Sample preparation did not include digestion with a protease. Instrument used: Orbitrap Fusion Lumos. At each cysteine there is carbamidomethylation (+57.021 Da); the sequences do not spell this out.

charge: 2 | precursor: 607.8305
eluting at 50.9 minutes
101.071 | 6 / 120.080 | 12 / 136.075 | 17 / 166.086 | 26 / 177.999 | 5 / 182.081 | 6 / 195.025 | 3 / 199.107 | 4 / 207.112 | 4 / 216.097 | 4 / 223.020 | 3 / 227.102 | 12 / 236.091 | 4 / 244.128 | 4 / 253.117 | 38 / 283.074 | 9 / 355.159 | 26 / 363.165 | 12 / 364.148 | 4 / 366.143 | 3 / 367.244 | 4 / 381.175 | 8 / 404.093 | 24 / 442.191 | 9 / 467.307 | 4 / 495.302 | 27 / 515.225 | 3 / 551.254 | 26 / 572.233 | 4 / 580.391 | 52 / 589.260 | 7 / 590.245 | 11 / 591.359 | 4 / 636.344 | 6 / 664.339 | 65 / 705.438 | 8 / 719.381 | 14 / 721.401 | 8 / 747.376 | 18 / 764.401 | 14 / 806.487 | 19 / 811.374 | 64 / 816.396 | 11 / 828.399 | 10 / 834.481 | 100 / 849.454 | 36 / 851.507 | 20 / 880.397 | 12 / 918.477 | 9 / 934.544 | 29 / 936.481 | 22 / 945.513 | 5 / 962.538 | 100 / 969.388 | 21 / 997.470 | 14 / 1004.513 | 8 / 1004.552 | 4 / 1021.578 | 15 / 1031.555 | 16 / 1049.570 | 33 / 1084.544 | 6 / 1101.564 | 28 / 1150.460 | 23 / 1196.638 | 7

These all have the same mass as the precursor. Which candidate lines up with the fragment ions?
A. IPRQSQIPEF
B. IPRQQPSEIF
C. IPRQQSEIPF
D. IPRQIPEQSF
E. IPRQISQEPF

Which one? D, IPRQIPEQSF.

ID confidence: 99%
Interpreted peaks: b7 at 834.48 | b8 at 962.54 | y2 at 253.12 | b9 at 1049.57 | a8 at 934.54 | y9 at 1101.56 | b4 at 495.30 | int PEQ at 355.16 | y1 at 166.09 | a7 at 806.49 | b9-H2O at 1031.56 | a9 at 1021.58 | F immonium at 120.08 | y3-H2O at 363.17 | int PE at 227.10 | y5-NH3 at 590.25 | int PEQS at 442.19 | int PRQIPE at 721.40 | y3 at 381.18 | y8 at 1004.51 | b6 at 705.44 | y5-H2O at 589.26 | y9-NH3 at 1084.54 | Q immonium at 101.07 | b8-NH3 at 945.51 | a4 at 467.31 | int PE-CO at 199.11 | y3-NH3 at 364.15 | b5-NH3 at 591.36 | int QS at 216.10 | b3 at 367.24